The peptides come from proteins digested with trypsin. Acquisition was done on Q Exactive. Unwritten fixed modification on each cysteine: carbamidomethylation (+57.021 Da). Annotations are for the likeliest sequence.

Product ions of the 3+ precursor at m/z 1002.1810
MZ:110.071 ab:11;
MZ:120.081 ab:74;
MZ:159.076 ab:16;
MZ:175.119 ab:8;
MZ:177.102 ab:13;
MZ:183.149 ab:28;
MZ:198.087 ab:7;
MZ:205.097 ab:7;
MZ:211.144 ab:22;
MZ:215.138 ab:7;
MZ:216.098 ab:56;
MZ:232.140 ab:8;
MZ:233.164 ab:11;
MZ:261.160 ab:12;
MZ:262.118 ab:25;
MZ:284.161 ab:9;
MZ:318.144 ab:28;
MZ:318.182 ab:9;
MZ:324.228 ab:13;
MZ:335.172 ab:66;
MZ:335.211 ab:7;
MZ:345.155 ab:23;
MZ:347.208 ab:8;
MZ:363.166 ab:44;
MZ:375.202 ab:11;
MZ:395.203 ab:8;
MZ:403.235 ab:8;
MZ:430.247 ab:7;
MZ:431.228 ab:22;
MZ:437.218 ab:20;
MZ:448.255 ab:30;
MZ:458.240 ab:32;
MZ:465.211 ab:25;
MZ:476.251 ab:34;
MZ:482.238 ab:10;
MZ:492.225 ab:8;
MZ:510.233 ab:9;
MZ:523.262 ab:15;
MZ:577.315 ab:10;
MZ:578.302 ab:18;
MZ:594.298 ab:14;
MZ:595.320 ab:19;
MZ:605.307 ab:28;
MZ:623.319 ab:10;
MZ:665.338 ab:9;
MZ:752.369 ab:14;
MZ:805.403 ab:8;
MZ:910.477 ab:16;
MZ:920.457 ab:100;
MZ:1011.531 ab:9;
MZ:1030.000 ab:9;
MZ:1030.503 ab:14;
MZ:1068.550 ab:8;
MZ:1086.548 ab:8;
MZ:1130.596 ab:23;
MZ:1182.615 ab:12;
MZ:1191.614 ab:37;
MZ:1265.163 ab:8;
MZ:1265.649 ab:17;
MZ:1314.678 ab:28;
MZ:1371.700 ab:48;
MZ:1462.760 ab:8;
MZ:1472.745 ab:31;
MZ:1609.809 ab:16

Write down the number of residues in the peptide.
Number of residues: 30.

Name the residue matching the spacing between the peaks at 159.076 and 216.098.
The gap is 57.022, which matches glycine (G), residue mass 57.021.

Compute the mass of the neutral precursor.
Applying (m/z − 1.00728) × 3 yields 3003.521 Da.

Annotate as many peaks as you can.
110.071 (Imm-H), 120.081 (Imm-F), 159.076 (b2), 175.119 (y1), 177.102 (int. GF-CO), 183.149 (int. PI-CO), 198.087 (b3-H2O), 205.097 (int. GF), 211.144 (int. PI), 216.098 (b3), 232.140 (y2), 233.164 (int. FL-CO), 261.160 (int. FL), 262.118 (int. GGF), 318.182 (int. GFL), 324.228 (int. PIL), 335.172 (a4), 345.155 (b4-H2O), 363.166 (b4), 375.202 (int. GGFL), 395.203 (y3), 448.255 (a5), 458.240 (b5-H2O), 476.251 (b5), 523.262 (y5), 594.298 (y6), 595.320 (a6), 605.307 (b6-H2O), 623.319 (b6), 665.338 (y7), 752.369 (y8), 805.403 (y17++), 920.457 (y10), 1030.000 (y21++), 1030.503 (y21++ isotope), 1086.548 (y22++), 1130.596 (y12), 1182.615 (y24-H2O++), 1191.614 (y24++), 1314.678 (y14), 1371.700 (y15), 1472.745 (y16), 1609.809 (y17)

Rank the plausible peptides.
TGGFLFPILSQSFHTGPSPIPASAAGAYGR [secure, 99%]

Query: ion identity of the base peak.
Peak m/z 920.457 -> y10: the last 10 residues (PASAAGAYGR), charge 1+.

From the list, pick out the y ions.
y1, y2, y3, y5, y6, y7, y8, y10, y12, y14, y15, y16, y17, y21, y22 and y24.